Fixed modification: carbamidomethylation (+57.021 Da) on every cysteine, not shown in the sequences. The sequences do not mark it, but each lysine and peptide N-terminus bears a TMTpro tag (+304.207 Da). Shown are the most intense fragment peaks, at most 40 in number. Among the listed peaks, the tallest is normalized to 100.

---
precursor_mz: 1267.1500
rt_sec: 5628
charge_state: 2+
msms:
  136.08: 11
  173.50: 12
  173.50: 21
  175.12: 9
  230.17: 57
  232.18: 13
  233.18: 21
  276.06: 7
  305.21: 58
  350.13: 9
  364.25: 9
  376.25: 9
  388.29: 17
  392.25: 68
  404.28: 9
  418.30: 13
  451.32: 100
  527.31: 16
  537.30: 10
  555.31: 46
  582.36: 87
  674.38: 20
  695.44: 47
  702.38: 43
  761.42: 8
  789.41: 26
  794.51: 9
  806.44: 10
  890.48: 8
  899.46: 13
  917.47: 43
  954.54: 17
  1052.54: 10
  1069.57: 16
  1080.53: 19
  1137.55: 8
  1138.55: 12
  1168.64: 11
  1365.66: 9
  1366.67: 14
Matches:
1) SYFSQYGEVVDCVIMK (0.99)
Mods: only the fixed ones
Formula: C102[13C]14H179N21[15N]4O33S2
Theoretical neutral mass: 2532.2890 Da
Mass error: -1.4 ppm
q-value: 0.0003
Species: Rattus norvegicus
Precursor neutral mass: 2532.285 Da
Residues whose order the peaks leave open: E8-V9
Peak identities: 451.32 y1; 582.36 y2; 695.44 y3; 794.51 y4; 954.54 y5; 1069.57 y6; 1168.64 y7; 392.25 b1; 555.31 b2; 702.38 b3; 789.41 b4; 917.47 b5; 1080.53 b6; 1137.55 b7; 1365.66 b9; 1052.54 y6-NH3; 537.30 b2-H2O; 899.46 b5-H2O; 364.25 a1; 527.31 a2; 674.38 a3; 761.42 a4; 276.06 internal DC; 350.13 internal YGE; 136.08 imm(Y); 305.21 tag ion; 1366.67 b9 M+1

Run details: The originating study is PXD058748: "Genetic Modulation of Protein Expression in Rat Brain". Species: Rattus norvegicus. Conditions of this sample: material: whole brain. Protease used: trypsin. Instrument: Orbitrap Fusion; fragmentation: HCD.